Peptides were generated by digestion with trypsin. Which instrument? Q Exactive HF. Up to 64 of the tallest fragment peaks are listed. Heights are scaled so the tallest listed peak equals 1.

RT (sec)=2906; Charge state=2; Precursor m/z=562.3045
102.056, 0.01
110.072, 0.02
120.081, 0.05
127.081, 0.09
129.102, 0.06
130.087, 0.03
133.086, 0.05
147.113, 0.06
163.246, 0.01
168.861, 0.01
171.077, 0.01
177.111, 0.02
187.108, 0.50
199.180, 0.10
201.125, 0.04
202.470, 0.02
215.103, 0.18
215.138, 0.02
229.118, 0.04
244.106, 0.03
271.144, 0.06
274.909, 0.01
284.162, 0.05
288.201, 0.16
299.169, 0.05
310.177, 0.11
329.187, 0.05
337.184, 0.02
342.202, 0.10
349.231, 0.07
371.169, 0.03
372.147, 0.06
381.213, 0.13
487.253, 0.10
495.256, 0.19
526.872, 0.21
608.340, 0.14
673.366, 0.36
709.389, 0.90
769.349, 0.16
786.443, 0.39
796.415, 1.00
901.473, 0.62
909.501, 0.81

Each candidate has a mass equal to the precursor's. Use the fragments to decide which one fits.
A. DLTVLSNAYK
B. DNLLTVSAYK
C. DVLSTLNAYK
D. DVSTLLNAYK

C, i.e. DVLSTLNAYK.

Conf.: very high
Explained peaks: y7 (796.415), y6 (709.389), y8 (909.501), a2 (187.108), y4 (495.256), b2 (215.103), y5 (608.340), y3 (381.213), y2 (310.177), y1-18 (129.102), y1 (147.113), LNA internal (299.169), LS internal (201.125), y1-17 (130.087), TL internal (215.138)